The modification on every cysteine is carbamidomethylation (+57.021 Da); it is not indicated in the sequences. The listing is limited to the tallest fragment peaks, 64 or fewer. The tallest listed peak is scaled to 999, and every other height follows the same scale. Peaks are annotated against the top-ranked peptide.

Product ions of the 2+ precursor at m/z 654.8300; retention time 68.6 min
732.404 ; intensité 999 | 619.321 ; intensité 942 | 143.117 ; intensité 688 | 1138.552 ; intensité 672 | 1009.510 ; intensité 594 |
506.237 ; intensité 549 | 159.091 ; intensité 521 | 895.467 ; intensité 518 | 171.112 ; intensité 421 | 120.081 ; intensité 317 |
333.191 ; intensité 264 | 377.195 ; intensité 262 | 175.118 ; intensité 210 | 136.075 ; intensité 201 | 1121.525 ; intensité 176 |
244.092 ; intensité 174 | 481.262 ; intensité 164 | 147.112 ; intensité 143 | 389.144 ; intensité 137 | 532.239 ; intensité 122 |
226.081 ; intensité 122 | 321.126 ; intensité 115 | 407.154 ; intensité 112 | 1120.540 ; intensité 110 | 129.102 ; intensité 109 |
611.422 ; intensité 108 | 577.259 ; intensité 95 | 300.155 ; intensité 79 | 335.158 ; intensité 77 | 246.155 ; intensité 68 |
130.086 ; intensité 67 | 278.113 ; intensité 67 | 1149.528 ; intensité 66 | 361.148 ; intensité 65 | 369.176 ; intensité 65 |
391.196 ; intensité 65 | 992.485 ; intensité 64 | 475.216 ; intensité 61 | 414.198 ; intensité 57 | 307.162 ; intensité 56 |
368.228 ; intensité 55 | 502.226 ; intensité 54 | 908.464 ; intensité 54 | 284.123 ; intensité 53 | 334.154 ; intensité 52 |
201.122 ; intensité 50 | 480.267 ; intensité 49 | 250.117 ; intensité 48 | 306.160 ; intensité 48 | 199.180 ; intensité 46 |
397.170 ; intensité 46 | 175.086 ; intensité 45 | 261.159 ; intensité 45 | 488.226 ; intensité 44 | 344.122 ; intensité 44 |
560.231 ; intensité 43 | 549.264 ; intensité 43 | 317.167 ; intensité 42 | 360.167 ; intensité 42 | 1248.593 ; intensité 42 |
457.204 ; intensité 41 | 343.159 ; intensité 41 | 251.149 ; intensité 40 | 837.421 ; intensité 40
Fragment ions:
Y immonium	136.075
a2	143.117
b2	171.112
y1	175.118
internal EN-H2O	226.081
internal EN	244.092
y2	246.155
internal NY-CO	250.117
internal NY	278.113
b3	300.155
internal VEN	343.159
y3-NH3	360.167
y3	377.195
internal ENY-H2O	389.144
internal NYL	391.196
b4-NH3	397.170
internal ENY	407.154
b4	414.198
y4-H2O	488.226
y4	506.237
a5	549.264
b5-NH3	560.231
b5	577.259
y5	619.321
y6	732.404
y7	895.467
y8-NH3	992.485
y8	1009.510
y9-H2O	1120.540
y9-NH3	1121.525
y9	1138.552
Plausible peptides:
- AVENYLIQ[+0.9840]MAR (99%)
Modifications: deamidation on Q8
Share of listed intensity explained: 71%
Protein: Programmed cell death protein 5 (PDCD5, O14737)
Protein positions: 69-79
Precursor neutral mass: 1307.645 Da
Stretches of unproven order: A1-V2

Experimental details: The biological material was derived from Homo sapiens. The digest was prepared with trypsin. Fragmented using HCD.